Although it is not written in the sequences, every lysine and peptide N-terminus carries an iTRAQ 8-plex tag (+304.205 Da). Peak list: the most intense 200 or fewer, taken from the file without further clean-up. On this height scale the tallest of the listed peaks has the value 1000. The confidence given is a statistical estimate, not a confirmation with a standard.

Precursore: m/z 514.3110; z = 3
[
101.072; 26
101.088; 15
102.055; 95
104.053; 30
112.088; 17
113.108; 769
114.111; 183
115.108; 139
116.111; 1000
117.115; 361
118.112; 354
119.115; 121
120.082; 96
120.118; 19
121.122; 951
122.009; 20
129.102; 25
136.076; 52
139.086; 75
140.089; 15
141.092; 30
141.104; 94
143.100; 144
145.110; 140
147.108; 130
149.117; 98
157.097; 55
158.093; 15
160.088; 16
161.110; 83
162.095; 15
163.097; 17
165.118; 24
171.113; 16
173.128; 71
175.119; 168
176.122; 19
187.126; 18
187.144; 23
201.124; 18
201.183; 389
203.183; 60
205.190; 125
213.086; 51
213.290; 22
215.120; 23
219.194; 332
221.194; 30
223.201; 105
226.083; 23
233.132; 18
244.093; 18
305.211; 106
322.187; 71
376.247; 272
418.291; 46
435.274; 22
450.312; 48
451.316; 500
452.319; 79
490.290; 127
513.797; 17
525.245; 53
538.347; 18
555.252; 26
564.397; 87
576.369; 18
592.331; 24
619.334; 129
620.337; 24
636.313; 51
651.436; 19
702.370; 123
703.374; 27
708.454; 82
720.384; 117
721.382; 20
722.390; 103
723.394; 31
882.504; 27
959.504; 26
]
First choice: ANETLGSLK [99%]
Modified residues: only the fixed ones
Elemental formula: C53[13C]14H117N17[15N]2O21
Precursor mass error: +1.9 ppm
Cleavages seen: 8 of 8
Measured neutral mass: 1539.911 Da
Fragment assignments: 102.06 -> immonium E, 113.11 -> reporter, 114.11 -> reporter, 115.11 -> reporter, 116.11 -> reporter, 117.12 -> reporter, 118.11 -> reporter, 119.12 -> reporter, 120.12 -> reporter, 121.12 -> reporter, 305.21 -> cleaved tag, 376.25 -> b1, 451.32 -> y1, 452.32 -> y1 M+1, 490.29 -> b2, 564.40 -> y2, 619.33 -> b3, 620.34 -> b3 M+1, 651.44 -> y3, 702.37 -> b4-H2O, 703.37 -> b4-H2O M+1, 708.45 -> y4, 720.38 -> b4, 721.38 -> b4 M+1, 959.50 -> b7-H2O

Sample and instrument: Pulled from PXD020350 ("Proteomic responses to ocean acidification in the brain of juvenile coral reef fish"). The sample was taken from Acanthochromis polyacanthus. Conditions of this sample: material: whole brain; time: juvenile, 5 weeks old; extract: protein, tryptic peptides, SCX fractionated; mixed channels: control and elevated CO2 (short-term, long-term, inter-generational) for sensitive and tolerant parental phenotypes. Proteins were digested with trypsin. Measurements were performed with Q Exactive HF as the instrument.